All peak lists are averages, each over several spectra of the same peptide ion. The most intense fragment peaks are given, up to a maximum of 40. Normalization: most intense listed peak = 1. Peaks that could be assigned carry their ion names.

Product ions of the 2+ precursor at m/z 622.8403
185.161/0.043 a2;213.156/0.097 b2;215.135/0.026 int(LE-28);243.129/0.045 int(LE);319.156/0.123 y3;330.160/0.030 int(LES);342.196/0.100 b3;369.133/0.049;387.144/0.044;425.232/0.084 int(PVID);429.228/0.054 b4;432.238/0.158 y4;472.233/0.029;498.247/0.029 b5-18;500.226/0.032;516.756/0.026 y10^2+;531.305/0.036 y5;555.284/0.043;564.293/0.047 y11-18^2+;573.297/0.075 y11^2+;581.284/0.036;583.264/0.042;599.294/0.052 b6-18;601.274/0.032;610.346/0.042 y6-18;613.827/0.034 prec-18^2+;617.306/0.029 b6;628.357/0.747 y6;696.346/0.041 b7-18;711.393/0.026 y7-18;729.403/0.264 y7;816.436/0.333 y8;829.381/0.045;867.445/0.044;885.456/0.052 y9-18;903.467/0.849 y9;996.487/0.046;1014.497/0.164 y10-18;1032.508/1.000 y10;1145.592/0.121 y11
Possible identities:
1) VLESSTPVIDGK - 99%
Modified residues: none; Chemical formula: C54H93N13O20; Monoisotopic mass: 1243.6660 Da; Order taken from the database: D10-K12

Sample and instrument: Sample source (organism): Zea mays. Fragmentation by CID.